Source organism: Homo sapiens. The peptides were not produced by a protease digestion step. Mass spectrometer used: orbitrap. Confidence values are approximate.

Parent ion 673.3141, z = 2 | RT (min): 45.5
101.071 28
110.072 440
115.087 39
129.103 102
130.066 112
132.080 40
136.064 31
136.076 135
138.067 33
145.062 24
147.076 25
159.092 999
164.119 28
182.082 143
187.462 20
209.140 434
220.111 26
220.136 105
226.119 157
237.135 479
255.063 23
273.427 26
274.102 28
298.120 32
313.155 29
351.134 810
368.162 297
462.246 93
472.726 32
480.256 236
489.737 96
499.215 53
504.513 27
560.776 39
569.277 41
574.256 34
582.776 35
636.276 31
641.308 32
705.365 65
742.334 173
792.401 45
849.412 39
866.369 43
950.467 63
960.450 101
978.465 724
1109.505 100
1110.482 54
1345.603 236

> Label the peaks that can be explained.
182.082 y1, 368.162 y2, 866.369 y7, 237.135 b2, 480.256 b4, 705.365 b6, 792.401 b7, 978.465 b9, 489.737 b9^2, 582.776 b10^2, 462.246 b4-H2O, 960.450 b9-H2O, 574.256 b10-NH3^2, 209.140 a2, 950.467 a9, 145.062 int. SG, 226.119 int. PQ, 274.102 int. SGE, 499.215 int. PQSGE, 101.071 Imm-Q, 110.072 Imm-H, 136.076 Imm-Y, 159.092 Imm-W

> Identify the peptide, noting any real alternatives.
HVKDPQSGEWY (prob. 0.99)

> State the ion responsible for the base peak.
The identity of the m/z 159.092 peak is Imm-W: the immonium ion of tryptophan.